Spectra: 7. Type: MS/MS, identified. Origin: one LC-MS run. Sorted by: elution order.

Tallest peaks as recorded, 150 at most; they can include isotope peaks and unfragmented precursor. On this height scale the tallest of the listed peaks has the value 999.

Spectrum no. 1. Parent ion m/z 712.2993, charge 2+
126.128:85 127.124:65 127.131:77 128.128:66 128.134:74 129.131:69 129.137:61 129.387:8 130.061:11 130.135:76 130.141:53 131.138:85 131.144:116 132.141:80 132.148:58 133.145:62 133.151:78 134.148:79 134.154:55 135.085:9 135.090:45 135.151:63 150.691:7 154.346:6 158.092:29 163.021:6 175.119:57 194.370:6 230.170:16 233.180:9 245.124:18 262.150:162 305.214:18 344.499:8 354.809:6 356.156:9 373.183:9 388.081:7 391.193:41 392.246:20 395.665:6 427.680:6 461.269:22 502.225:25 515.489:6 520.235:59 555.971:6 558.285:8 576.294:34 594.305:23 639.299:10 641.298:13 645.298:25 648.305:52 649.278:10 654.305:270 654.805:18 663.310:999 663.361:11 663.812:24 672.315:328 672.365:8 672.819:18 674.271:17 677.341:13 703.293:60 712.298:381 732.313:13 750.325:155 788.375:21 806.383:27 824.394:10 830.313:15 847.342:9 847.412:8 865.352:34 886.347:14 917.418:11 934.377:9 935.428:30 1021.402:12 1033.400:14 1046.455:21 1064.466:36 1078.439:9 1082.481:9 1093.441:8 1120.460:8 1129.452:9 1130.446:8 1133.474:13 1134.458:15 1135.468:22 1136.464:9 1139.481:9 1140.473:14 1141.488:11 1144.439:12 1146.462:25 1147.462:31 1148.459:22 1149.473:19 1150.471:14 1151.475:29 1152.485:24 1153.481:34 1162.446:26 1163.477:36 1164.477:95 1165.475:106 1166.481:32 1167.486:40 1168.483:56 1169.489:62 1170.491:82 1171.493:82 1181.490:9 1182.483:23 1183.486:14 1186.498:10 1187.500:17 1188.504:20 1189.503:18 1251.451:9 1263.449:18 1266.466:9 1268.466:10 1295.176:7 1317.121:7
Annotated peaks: 175.119 y1 +R, 262.150 y2 +S, 391.193 y3 +E, 520.235 y4 +E, 649.278 y5 +E, 750.325 y6 +T, 865.352 y7 +D, 392.246 b1 +(+304.21)-S, 674.271 b3 +S(+79.97)D, 1033.400 b6 +TEE, 1162.446 b7 +E, 158.092 y1-NH3, 245.124 y2-NH3, 373.183 y3-H2O, 502.225 y4-H2O, 732.313 y6-H2O, 847.342 y7-H2O, 934.377 y8-H3PO4, 461.269 b2-H3PO4, 576.294 b3-H3PO4, 677.341 b4-H3PO4, 806.383 b5-H3PO4, 886.347 b5-H2O, 935.428 b6-H3PO4, 1064.466 b7-H3PO4, 1144.439 b7-H2O, 663.310 precursor-H3PO4++, 703.293 precursor-H2O++, 712.298 precursor++, 305.214 intact tag, 126.128 tag reporter, 127.124 tag reporter, 127.131 tag reporter, 128.128 tag reporter, 128.134 tag reporter, 129.131 tag reporter, 129.137 tag reporter, 130.135 tag reporter, 130.141 tag reporter, 131.138 tag reporter, 131.144 tag reporter, 132.141 tag reporter, 132.148 tag reporter, 133.145 tag reporter, 133.151 tag reporter, 134.148 tag reporter, 134.154 tag reporter, 135.151 tag reporter, 663.812 precursor-H3PO4++ M+1
Hits: {"(+304.21)-SS(+79.97)DTEEESR": "high"}
Formula: C46[13C]7H88N13[15N]2O28P
Error: +0.3 ppm
Bond coverage: 8 of 8
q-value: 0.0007
Source protein: Serine/Arginine-related protein 53 (RSRC1, Q96IZ7)
Protein positions: 5-13
Species: Homo sapiens
Neutral mass: 1422.584 Da
Residues whose order the peaks leave open: none

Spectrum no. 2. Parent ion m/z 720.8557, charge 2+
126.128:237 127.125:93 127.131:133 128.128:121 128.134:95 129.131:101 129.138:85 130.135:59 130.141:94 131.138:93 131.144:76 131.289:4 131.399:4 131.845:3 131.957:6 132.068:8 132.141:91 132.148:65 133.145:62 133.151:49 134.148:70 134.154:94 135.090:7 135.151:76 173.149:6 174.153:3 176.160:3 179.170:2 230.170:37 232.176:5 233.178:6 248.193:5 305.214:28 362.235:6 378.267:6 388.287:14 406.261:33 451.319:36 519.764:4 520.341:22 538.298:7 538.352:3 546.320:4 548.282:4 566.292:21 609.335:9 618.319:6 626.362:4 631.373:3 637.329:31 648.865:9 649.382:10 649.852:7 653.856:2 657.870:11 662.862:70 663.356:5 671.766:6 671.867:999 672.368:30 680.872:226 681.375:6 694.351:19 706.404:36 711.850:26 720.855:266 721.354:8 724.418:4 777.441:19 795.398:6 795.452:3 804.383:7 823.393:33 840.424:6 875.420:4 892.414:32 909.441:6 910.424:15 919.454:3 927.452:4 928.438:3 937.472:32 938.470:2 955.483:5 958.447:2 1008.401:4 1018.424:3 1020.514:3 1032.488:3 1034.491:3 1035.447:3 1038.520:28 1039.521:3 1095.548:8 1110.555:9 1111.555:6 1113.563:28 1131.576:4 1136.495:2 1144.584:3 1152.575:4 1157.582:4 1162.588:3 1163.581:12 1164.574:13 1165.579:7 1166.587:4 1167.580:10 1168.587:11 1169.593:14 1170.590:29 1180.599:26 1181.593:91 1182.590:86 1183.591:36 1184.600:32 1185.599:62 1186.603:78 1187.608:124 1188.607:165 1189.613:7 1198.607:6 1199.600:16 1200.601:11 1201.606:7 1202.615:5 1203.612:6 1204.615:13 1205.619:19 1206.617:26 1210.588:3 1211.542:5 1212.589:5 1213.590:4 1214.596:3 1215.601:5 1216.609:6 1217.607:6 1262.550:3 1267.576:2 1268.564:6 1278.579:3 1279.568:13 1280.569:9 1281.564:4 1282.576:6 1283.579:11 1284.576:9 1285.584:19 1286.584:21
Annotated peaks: 451.319 y1 +K(+304.21), 618.319 y2 +S(+79.97), 804.383 y4 +GE, 875.420 y5 +A, 1035.447 y6 +C(+57.02), 406.261 b1 +(+304.21)-T, 566.292 b2 +C(+57.02), 637.329 b3 +A, 694.351 b4 +G, 823.393 b5 +E, 520.341 y2-H3PO4, 649.382 y3-H3PO4, 706.404 y4-H3PO4, 777.441 y5-H3PO4, 937.472 y6-H3PO4, 1018.424 y6-NH3, 548.282 b2-H2O, 892.414 b6-H3PO4, 378.267 a1, 538.298 a2, 609.335 a3, 795.398 a5, 671.867 precursor-H3PO4++, 711.850 precursor-H2O++, 720.855 precursor++, 305.214 intact tag, 126.128 tag reporter, 127.125 tag reporter, 127.131 tag reporter, 128.128 tag reporter, 128.134 tag reporter, 129.131 tag reporter, 129.138 tag reporter, 130.135 tag reporter, 130.141 tag reporter, 131.138 tag reporter, 131.144 tag reporter, 132.141 tag reporter, 132.148 tag reporter, 133.145 tag reporter, 133.151 tag reporter, 134.148 tag reporter, 134.154 tag reporter, 135.151 tag reporter, 672.368 precursor-H3PO4++ M+1, 721.354 precursor++ M+1, 938.470 y6-H3PO4 M+1
Hits: {"(+304.21)-TC(+57.02)AGES(+79.97)K(+304.21)": "very high"}
Formula: C44[13C]14H100N11[15N]4O22PS
Error: -0.6 ppm
Bond coverage: 6 of 6
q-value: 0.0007
Source protein: Supervillin (SVIL, O95425)
Protein positions: 177-183
Species: Homo sapiens
Neutral mass: 1439.697 Da
Residues whose order the peaks leave open: none

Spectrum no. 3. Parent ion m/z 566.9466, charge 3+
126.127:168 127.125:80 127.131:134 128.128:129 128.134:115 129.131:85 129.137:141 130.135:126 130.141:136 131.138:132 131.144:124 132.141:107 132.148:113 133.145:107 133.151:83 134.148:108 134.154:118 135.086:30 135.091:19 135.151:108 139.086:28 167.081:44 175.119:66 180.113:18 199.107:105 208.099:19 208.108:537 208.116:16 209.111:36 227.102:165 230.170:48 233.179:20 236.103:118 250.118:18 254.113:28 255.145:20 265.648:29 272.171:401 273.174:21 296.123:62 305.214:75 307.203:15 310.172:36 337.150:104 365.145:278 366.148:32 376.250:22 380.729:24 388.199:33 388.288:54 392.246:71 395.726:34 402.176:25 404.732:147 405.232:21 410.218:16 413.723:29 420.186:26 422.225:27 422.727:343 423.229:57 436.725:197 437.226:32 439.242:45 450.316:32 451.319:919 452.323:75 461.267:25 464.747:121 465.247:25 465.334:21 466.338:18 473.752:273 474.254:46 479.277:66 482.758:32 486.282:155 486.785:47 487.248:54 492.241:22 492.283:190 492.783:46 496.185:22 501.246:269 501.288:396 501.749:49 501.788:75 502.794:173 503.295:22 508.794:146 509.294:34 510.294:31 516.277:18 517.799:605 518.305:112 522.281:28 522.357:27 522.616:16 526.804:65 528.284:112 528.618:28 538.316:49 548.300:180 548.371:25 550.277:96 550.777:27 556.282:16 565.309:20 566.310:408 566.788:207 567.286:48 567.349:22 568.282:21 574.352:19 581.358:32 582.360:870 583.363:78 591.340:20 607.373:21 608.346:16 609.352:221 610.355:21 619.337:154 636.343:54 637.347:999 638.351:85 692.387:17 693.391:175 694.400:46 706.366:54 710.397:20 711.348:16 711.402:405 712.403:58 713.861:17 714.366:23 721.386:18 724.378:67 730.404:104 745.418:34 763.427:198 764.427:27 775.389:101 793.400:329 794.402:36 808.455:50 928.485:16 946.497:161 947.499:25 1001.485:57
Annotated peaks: 451.319 y1 +K(+304.21), 582.360 y2 +M, 711.402 y3 +E, 808.455 y4 +P, 404.732 y4++, 392.246 b1 +(+304.21)-S, 479.277 b2 +S, 637.347 b4 +SA, 724.378 b5 +S, 693.391 y3-H2O, 395.726 y4-H2O++, 439.242 y5-H3PO4++, 482.758 y6-H3PO4++, 461.267 b2-H2O, 548.300 b3-H2O, 619.337 b4-H2O, 706.366 b5-H2O, 793.400 b6-H3PO4, 538.316 a3, 609.352 a4, 305.214 intact tag, 126.127 tag reporter, 127.125 tag reporter, 127.131 tag reporter, 128.128 tag reporter, 128.134 tag reporter, 129.131 tag reporter, 129.137 tag reporter, 130.135 tag reporter, 130.141 tag reporter, 131.138 tag reporter, 131.144 tag reporter, 132.141 tag reporter, 132.148 tag reporter, 133.145 tag reporter, 133.151 tag reporter, 134.148 tag reporter, 134.154 tag reporter, 135.151 tag reporter, 405.232 y4++ M+1, 452.323 y1 M+1, 583.363 y2 M+1, 610.355 a4 M+1, 638.351 b4 M+1, 694.400 y3-H2O M+1, 712.403 y3 M+1, 794.402 b6-H3PO4 M+1
Hits: {"(+304.21)-SSSASS(+79.97)PEMK(+304.21)": "very high"}
Formula: C55[13C]14H118N13[15N]4O27PS
Error: -0.8 ppm
Bond coverage: 8 of 9
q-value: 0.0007
Source protein: Serine/arginine repetitive matrix protein 2 (SRRM2, Q9UQ35)
Protein positions: 1419-1428
Species: Homo sapiens
Neutral mass: 1697.818 Da
Residues whose order the peaks leave open: S3-A4

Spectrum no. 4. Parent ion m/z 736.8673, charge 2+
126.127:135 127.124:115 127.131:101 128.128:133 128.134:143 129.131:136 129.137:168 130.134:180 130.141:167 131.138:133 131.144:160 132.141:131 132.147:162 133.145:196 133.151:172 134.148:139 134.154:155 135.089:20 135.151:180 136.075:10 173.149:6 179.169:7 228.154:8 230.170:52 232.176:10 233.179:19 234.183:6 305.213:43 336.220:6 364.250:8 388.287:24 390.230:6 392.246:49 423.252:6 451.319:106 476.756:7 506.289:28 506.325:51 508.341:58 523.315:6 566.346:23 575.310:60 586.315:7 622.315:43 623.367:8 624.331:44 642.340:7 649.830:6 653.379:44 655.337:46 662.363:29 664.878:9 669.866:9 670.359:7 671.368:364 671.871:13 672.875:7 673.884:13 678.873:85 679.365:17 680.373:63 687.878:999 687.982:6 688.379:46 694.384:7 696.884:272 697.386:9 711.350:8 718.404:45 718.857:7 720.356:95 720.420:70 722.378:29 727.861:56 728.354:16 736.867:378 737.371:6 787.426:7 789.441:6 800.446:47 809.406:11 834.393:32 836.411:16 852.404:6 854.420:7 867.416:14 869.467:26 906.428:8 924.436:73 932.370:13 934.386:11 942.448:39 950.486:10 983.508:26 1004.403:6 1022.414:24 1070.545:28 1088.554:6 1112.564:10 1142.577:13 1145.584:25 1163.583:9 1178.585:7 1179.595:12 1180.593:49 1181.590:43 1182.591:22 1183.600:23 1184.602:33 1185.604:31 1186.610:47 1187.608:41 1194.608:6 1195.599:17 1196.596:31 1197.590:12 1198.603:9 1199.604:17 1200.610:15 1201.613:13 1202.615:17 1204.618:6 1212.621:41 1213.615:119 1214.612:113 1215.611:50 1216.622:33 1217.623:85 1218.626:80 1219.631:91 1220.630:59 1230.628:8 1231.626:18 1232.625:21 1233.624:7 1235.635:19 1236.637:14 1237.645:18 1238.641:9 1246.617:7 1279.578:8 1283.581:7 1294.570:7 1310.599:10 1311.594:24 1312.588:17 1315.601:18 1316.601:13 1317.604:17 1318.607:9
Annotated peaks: 451.319 y1 +K(+304.21), 566.346 y2 +D, 653.379 y3 +S, 800.446 y4 +F, 392.246 b1 +(+304.21)-S, 506.289 b2 +N, 1022.414 b6, 869.467 y5-H3PO4, 983.508 y6-H3PO4, 575.310 b3-H3PO4, 722.378 b4-H3PO4, 809.406 b5-H3PO4, 924.436 b6-H3PO4, 1004.403 b6-H2O, 364.250 a1, 687.878 precursor-H3PO4++, 727.861 precursor-H2O++, 728.354 precursor-NH3++, 736.867 precursor++, 305.213 intact tag, 126.127 tag reporter, 127.124 tag reporter, 127.131 tag reporter, 128.128 tag reporter, 128.134 tag reporter, 129.131 tag reporter, 129.137 tag reporter, 130.134 tag reporter, 130.141 tag reporter, 131.138 tag reporter, 131.144 tag reporter, 132.141 tag reporter, 132.147 tag reporter, 133.145 tag reporter, 133.151 tag reporter, 134.148 tag reporter, 134.154 tag reporter, 135.151 tag reporter, 688.379 precursor-H3PO4++ M+1, 737.371 precursor++ M+1
Hits: {"(+304.21)-SNS(+79.97)FSDK(+304.21)": "very high"}
Formula: C48[13C]14H100N11[15N]4O23P
Error: -0.3 ppm
Bond coverage: 6 of 6
Source protein: Cytoplasmic dynein 2 intermediate chain 1 (DYNC2I1, Q8WVS4)
Protein positions: 245-251
Species: Homo sapiens
Neutral mass: 1471.720 Da
Residues whose order the peaks leave open: none

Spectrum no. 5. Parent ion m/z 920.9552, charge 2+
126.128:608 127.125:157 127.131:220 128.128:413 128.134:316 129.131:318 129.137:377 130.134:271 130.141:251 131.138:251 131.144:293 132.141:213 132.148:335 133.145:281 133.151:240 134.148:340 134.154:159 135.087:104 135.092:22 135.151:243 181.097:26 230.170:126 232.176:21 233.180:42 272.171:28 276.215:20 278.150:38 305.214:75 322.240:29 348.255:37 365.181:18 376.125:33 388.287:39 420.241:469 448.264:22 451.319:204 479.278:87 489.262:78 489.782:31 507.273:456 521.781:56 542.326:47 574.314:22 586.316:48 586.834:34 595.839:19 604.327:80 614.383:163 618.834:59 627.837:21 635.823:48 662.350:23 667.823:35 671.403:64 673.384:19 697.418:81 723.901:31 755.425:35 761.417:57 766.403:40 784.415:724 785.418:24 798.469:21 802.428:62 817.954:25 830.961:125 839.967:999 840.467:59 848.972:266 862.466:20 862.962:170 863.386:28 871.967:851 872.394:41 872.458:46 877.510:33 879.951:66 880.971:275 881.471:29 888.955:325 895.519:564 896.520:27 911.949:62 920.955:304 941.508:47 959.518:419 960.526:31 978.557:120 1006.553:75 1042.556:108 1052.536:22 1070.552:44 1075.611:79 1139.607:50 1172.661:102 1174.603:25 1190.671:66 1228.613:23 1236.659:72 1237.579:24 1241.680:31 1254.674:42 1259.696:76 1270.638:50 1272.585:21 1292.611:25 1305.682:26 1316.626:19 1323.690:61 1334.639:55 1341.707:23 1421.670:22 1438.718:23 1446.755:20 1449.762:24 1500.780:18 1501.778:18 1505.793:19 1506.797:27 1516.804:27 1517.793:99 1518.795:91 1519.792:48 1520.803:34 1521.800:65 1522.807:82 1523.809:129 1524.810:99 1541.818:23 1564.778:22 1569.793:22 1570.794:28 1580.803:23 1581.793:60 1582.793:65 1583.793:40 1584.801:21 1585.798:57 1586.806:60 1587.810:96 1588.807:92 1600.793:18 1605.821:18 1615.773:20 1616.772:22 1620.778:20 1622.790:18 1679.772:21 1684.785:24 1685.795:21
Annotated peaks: 451.319 y1 +K(+304.21), 614.383 y2 +Y, 761.417 y3 +M(+15.99), 862.466 y4 +T, 959.518 y5 +P, 1237.579 y7 +PT(+79.97), 1334.639 y8 +P, 667.823 y8++, 1421.670 y9 +S, 420.241 b1 +(+304.21)-D, 507.273 b2 +S, 604.327 b3 +P, 697.418 y3-CH4SO, 798.469 y4-CH4SO, 895.519 y5-CH4SO, 941.508 y5-H2O, 1042.556 y6-H3PO4, 521.781 y6-H3PO4++, 1139.607 y7-H3PO4, 1236.659 y8-H3PO4, 1270.638 y8-CH4SO, 1316.626 y8-H2O, 618.834 y8-H3PO4++, 635.823 y8-CH4SO++, 1323.690 y9-H3PO4, 662.350 y9-H3PO4++, 489.262 b2-H2O, 586.316 b3-H2O, 784.415 b5-H3PO4, 1292.611 b9-H3PO4, 479.278 a2, 871.967 precursor-H3PO4++, 888.955 precursor-CH4SO++, 911.949 precursor-H2O++, 920.955 precursor++, 376.125 internal PPT(+79.97), 305.214 intact tag, 126.128 tag reporter, 127.125 tag reporter, 127.131 tag reporter, 128.128 tag reporter, 128.134 tag reporter, 129.131 tag reporter, 129.137 tag reporter, 130.134 tag reporter, 130.141 tag reporter, 131.138 tag reporter, 131.144 tag reporter, 132.141 tag reporter, 132.148 tag reporter, 133.145 tag reporter, 133.151 tag reporter, 134.148 tag reporter, 134.154 tag reporter, 135.151 tag reporter, 785.418 b5-H3PO4 M+1, 896.520 y5-CH4SO M+1, 960.526 y5 M+1
Hits: {"(+304.21)-DSPPT(+79.97)PTM(+15.99)YK(+304.21)": "very high"}
Formula: C66[13C]14H128N13[15N]4O27PS
Error: -0.9 ppm
Bond coverage: 8 of 9
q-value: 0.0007
Source protein: Palmitoyltransferase ZDHHC5 (ZDHHC5, Q9C0B5)
Protein positions: 344-353
Species: Homo sapiens
Neutral mass: 1839.896 Da
Residues whose order the peaks leave open: P4-T5

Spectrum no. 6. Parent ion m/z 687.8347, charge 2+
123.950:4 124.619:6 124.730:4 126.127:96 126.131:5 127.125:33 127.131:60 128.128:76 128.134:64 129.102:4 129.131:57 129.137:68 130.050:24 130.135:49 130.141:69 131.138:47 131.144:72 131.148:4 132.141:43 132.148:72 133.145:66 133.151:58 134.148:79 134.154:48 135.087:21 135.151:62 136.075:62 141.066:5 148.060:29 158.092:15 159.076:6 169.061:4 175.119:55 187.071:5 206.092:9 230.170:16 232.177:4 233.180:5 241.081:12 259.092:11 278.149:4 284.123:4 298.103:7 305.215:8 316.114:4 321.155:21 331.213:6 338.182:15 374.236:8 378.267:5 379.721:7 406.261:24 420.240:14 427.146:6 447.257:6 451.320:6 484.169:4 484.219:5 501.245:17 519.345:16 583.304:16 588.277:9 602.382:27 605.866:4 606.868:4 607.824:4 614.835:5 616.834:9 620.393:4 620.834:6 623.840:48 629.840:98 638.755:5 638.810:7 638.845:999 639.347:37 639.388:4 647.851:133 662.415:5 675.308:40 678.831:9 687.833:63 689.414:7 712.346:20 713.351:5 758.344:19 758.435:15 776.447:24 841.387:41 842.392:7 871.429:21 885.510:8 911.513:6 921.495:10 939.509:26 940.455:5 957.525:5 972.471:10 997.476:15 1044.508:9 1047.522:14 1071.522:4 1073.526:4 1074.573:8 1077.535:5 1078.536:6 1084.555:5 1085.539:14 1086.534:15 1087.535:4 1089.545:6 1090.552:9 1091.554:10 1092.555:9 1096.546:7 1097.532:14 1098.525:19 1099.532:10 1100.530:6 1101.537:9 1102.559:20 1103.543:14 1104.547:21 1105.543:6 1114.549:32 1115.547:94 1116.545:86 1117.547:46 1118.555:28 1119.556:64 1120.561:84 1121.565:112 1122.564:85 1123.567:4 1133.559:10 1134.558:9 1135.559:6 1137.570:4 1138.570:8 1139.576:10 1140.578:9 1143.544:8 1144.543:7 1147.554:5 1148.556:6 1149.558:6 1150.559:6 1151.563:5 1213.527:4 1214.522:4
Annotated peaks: 175.119 y1 +R, 338.182 y2 +Y, 501.245 y3 +Y, 588.277 y4 +S, 675.308 y5 +S, 406.261 b1 +(+304.21)-T, 519.345 b2 +I, 158.092 y1-NH3, 321.155 y2-NH3, 484.219 y3-NH3, 758.344 y6-H3PO4, 871.429 y7-H3PO4, 602.382 b3-H3PO4, 776.447 b5-H3PO4, 939.509 b6-H3PO4, 378.267 a1, 638.845 precursor-H3PO4++, 678.831 precursor-H2O++, 687.833 precursor++, 136.075 Imm-Y, 305.215 intact tag, 126.127 tag reporter, 126.131 tag reporter, 127.125 tag reporter, 127.131 tag reporter, 128.128 tag reporter, 128.134 tag reporter, 129.131 tag reporter, 129.137 tag reporter, 130.135 tag reporter, 130.141 tag reporter, 131.138 tag reporter, 131.144 tag reporter, 131.148 tag reporter, 132.141 tag reporter, 132.148 tag reporter, 133.145 tag reporter, 133.151 tag reporter, 134.148 tag reporter, 134.154 tag reporter, 135.151 tag reporter, 639.347 precursor-H3PO4++ M+1
Hits: {"(+304.21)-TIT(+79.97)SSYYR": "high"}
Formula: C52[13C]7H93N12[15N]2O21P
Error: -0.3 ppm
Bond coverage: 7 of 7
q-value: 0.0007
Neutral mass: 1373.655 Da
Residues whose order the peaks leave open: none

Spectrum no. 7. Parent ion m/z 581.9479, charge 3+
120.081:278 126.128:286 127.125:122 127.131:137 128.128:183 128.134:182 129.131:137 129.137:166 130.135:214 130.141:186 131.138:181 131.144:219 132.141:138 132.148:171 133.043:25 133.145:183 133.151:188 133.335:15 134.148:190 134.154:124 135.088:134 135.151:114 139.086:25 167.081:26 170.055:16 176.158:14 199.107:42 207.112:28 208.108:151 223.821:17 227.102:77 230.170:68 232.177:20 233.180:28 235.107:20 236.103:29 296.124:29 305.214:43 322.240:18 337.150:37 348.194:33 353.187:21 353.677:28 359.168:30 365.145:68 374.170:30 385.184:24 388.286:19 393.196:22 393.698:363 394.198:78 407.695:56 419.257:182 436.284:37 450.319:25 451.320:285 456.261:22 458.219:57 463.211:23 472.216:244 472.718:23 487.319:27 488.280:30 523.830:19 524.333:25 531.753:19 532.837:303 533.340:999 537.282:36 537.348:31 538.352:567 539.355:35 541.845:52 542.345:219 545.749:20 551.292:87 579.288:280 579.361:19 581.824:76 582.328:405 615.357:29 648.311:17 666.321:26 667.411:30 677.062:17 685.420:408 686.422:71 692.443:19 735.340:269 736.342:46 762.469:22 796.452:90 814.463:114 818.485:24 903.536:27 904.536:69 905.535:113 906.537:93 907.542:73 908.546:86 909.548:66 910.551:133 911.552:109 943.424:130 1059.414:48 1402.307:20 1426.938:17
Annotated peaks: 451.320 y1 +K(+304.21), 538.352 y2 +S, 685.420 y3 +F, 814.463 y4 +E, 456.261 y5++ +P, 419.257 b1 +(+304.21)-N, 579.288 b2 +C(+57.02), 666.321 b3 +S, 1059.414 b6 +S(+79.97)PE, 667.411 y3-H2O, 796.452 y4-H2O, 648.311 b3-H2O, 735.340 b4-H3PO4, 551.292 a2, 374.170 internal PEF, 120.081 Imm-F, 133.043 Imm-C(cam), 305.214 intact tag, 126.128 tag reporter, 127.125 tag reporter, 127.131 tag reporter, 128.128 tag reporter, 128.134 tag reporter, 129.131 tag reporter, 129.137 tag reporter, 130.135 tag reporter, 130.141 tag reporter, 131.138 tag reporter, 131.144 tag reporter, 132.141 tag reporter, 132.148 tag reporter, 133.145 tag reporter, 133.151 tag reporter, 134.148 tag reporter, 134.154 tag reporter, 135.151 tag reporter, 539.355 y2 M+1, 686.422 y3 M+1, 736.342 b4-H3PO4 M+1
Hits: {"(+304.21)-NC(+57.02)SS(+79.97)PEFSK(+304.21)": "very high"}
Formula: C59[13C]14H117N14[15N]4O26PS
Error: +1.3 ppm
Bond coverage: 8 of 8
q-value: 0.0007
Source protein: Copine-1 (CPNE1, Q99829)
Protein positions: 52-60
Species: Homo sapiens
Neutral mass: 1742.822 Da
Residues whose order the peaks leave open: none

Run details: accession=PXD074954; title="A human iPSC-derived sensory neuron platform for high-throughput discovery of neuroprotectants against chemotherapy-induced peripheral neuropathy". Derived from Homo sapiens. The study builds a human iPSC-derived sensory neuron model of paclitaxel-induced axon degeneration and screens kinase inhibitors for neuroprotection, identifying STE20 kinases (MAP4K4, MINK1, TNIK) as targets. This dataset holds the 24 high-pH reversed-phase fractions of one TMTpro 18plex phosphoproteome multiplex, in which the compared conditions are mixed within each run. Sample details: run type: fraction series; extract: Fe-NTA phosphopeptide enrichment; fraction: 6. Protein cleavage by trypsin. Instrument: Orbitrap Ascend (fragmentation by HCD).